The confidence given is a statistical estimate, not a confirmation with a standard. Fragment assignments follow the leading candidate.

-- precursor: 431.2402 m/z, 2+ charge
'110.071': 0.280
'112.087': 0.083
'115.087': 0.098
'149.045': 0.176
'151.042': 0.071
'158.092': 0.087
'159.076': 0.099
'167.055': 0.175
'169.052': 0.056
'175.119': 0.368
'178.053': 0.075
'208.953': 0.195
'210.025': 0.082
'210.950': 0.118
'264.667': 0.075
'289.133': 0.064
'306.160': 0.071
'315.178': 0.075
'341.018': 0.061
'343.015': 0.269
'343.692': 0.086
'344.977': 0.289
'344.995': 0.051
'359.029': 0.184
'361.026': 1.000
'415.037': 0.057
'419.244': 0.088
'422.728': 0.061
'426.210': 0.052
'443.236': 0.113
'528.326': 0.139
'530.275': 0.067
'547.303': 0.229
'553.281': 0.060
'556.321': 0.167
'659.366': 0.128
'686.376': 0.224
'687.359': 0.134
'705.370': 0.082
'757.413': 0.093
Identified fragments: 112.087 immonium R-NH3, 158.092 y1-NH3, 159.076 b2, 175.119 y1, 289.133 y2-NH3, 306.160 y2, 315.178 b3, 343.692 y5-NH3++, 419.244 y3, 422.728 p-NH3++, 426.210 b4-NH3, 443.236 b4, 528.326 a5, 530.275 y4-NH3, 547.303 y4, 556.321 b5, 659.366 a6, 686.376 y5-NH3, 687.359 b6, 757.413 y6-NH3
Best match: SARQIMR
Confidence: confident
Modified residues: none; Chemical formula: C34H64N14O10S; Precursor mass error: +0.9 ppm; Matched intensity: 41%; Cleavages seen: 5 of 6; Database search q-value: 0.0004; From protein: Glutamate dehydrogenase 1, mitochondrial (Glud1, P26443); Position in protein: 517-523; Residues whose order the peaks leave open: S1-A2

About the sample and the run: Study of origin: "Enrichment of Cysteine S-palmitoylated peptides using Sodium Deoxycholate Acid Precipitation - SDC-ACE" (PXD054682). The study covers Acyrthosiphon pisum and Mus musculus. The sample: material: tissue membrane protein fraction (pooled TMT mix of six tissues); tmt channels: kidney, heart, brain, liver, brown adipose tissue, white adipose tissue (2 replicates each), tissue mixture; extract: SDC-ACE enriched de-palmitoylated peptides; method: TMTpro labelling, high pH RP fractionation, Orbitrap Exploris 480, HCD; fraction: high pH fraction 05. Protease used: trypsin. Peptides were fragmented with HCD.